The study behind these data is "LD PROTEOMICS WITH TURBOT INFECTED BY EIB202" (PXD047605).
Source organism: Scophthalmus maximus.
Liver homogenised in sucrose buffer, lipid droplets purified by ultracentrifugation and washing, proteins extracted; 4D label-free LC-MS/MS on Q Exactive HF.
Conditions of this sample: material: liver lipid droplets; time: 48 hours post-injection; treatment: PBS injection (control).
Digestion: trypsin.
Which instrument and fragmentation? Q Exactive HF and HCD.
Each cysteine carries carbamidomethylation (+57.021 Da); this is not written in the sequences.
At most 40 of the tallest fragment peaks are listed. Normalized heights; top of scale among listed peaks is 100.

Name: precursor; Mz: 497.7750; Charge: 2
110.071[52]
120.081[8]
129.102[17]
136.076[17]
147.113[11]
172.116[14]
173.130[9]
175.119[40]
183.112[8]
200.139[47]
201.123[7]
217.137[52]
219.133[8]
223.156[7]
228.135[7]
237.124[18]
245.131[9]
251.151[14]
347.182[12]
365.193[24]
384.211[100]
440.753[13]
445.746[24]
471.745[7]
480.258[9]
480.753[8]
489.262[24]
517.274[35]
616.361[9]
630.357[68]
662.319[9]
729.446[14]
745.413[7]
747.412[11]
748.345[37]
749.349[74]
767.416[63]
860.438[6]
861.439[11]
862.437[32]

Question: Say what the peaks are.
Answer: y1 +R (175.12) | y4 +NLD (517.27) | y5 +L (630.36) | y6 +H (767.42) | y6(2+) (384.21) | y7(2+) +L (440.75) | b2 +NL (228.14) | b3 +H (365.19) | b3-H2O (347.18) | a2 (200.14) | prec-NH3(2+) (489.26) | int(LH-CO) (223.16) | int(LH) (251.15) | H immonium (110.07)

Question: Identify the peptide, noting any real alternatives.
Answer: NLHLNLDR - firm